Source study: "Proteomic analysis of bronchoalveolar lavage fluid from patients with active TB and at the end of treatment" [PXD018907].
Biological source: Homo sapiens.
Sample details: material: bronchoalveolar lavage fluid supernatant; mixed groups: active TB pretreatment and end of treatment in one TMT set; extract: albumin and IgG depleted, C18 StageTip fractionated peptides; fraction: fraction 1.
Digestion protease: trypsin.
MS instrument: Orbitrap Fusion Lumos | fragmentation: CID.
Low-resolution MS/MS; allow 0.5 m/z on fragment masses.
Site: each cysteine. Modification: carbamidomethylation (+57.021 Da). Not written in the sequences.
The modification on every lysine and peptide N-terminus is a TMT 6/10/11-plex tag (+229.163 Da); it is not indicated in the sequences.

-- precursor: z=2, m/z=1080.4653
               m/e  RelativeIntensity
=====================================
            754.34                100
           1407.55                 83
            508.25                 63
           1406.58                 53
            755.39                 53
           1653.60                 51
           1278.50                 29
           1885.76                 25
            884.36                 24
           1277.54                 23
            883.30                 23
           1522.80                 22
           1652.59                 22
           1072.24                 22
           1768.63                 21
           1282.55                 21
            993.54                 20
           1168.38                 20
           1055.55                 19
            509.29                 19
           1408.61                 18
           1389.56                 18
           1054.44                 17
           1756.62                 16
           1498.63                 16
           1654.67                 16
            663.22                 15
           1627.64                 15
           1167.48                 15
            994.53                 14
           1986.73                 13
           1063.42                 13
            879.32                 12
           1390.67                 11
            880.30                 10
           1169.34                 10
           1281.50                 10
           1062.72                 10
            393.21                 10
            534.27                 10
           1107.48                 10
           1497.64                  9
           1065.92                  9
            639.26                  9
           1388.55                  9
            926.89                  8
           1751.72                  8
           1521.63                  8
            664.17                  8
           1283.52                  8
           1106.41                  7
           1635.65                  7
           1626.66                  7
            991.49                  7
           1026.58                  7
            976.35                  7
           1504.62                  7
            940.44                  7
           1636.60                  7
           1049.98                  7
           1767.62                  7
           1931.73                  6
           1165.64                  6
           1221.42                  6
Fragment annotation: 534.27 y_4; 663.22 y_5 +E; 879.32 y_7 +SE; 993.54 y_8 +N; 1106.41 y_9 +I; 1277.54 y_11 +GN; 1406.58 y_12 +E; 1521.63 y_13 +D; 1652.59 y_14 +M; 1767.62 y_15 +D; 884.36 y_15^2+; 393.21 b_1 +Y; 508.25 b_2 +D; 639.26 b_3 +M; 754.34 b_4 +D; 883.30 b_5 +E; 940.44 b_6 +G; 1054.44 b_7 +N; 1167.48 b_8 +I; 1281.50 b_9 +N; 1497.64 b_11 +SE; 1626.66 b_12 +E; 976.35 y_8-NH3; 1388.55 y_12-H2O; 1389.56 y_12-NH3; 1504.62 y_13-NH3; 1635.65 y_14-NH3; 1026.58 a_7; 509.29 b_2 isotope; 664.17 y_5 isotope; 755.39 b_4 isotope; 994.53 y_8 isotope; 1390.67 y_12-NH3 isotope; 1636.60 y_14-NH3 isotope
Plausible peptides: {"YDMDEGNINSEEEETR": 0.99}
PTMs: only the fixed ones; Error: -0.1 ppm; Share of listed intensity explained: 55%; Cleavages seen: 11 of 15; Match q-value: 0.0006; Protein: Radial spoke head 1 homolog (RSPH1, Q8WYR4); Measured neutral mass: 2158.916 Da; Residues whose order the peaks leave open: S10-E11, E13-R16